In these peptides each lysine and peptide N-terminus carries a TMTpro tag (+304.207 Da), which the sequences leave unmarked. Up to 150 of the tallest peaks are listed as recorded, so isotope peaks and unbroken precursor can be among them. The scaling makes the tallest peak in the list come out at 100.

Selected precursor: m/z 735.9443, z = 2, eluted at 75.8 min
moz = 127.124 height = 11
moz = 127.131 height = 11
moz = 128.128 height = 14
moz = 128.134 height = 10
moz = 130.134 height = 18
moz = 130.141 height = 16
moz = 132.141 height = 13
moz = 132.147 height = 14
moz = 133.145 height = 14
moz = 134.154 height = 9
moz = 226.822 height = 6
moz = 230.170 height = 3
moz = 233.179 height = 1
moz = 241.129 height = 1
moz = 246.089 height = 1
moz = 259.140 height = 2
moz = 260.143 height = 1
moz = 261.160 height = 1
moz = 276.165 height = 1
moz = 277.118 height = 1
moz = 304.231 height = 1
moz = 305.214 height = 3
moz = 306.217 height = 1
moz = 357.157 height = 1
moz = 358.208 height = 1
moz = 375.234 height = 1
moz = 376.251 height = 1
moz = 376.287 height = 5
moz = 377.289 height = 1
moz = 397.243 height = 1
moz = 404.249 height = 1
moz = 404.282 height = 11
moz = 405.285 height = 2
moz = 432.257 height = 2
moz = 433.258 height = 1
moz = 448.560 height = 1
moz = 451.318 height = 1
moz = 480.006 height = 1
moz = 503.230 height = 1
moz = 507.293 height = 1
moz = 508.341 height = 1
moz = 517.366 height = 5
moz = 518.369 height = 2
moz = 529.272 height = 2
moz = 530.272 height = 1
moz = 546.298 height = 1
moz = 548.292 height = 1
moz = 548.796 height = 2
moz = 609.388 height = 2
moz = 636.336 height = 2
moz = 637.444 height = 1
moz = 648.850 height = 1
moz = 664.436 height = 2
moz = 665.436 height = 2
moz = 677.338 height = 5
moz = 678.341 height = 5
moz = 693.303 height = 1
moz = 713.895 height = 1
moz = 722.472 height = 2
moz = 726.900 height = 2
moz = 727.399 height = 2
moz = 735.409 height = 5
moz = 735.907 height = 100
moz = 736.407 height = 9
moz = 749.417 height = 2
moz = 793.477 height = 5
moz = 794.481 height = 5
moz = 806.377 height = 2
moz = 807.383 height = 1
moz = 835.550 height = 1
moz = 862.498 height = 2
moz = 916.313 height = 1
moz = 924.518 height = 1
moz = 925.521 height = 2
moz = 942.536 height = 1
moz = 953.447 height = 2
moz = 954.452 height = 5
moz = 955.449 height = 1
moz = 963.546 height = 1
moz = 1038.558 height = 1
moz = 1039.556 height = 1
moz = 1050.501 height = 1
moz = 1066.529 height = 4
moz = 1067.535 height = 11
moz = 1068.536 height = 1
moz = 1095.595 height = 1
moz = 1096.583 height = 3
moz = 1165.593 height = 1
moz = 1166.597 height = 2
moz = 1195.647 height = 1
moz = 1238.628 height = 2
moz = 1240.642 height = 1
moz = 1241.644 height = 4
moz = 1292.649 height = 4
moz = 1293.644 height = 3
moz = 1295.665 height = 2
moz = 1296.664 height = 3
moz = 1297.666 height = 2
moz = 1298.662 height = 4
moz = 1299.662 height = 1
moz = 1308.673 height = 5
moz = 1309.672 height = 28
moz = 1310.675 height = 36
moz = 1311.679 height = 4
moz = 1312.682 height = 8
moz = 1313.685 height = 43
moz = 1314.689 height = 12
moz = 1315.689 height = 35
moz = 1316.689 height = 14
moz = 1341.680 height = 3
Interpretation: AMELLTGK
ID confidence: very likely, 90%
Modifications: only the fixed ones
Error: -2.2 ppm
Share of listed intensity explained: 25%
Bonds covered: 7 of 7
Observed mass: 1469.874 Da
Interpreted peaks:
m/z 130.13: reporter ion
m/z 130.14: reporter ion
m/z 128.13: reporter ion
m/z 133.15: reporter ion
m/z 132.15: reporter ion
m/z 132.14: reporter ion
m/z 127.12: reporter ion
m/z 127.13: reporter ion
m/z 128.13: reporter ion
m/z 134.15: reporter ion
m/z 305.21: intact tag
m/z 636.34: b3
m/z 749.42: b4
m/z 862.50: b5
m/z 609.39: y3
m/z 722.47: y4
m/z 376.25: b1
m/z 508.34: y2
m/z 963.55: b6
m/z 451.32: y1
m/z 507.29: b2
m/z 306.22: intact tag iso1
m/z 835.55: y5
Probably co-isolated: VLFEMNGVTR (2+, m/z 735.41): y2 276.17, y3 375.23, y4 432.26, b2 517.37, y5 546.30, b3 664.44, y6 677.34, b4 793.48, y7 806.38, b5 924.52, y8 953.45, b6 1038.56, y9 1066.53

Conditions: For digestion, trypsin was used. Spectra were acquired on Orbitrap Fusion Lumos.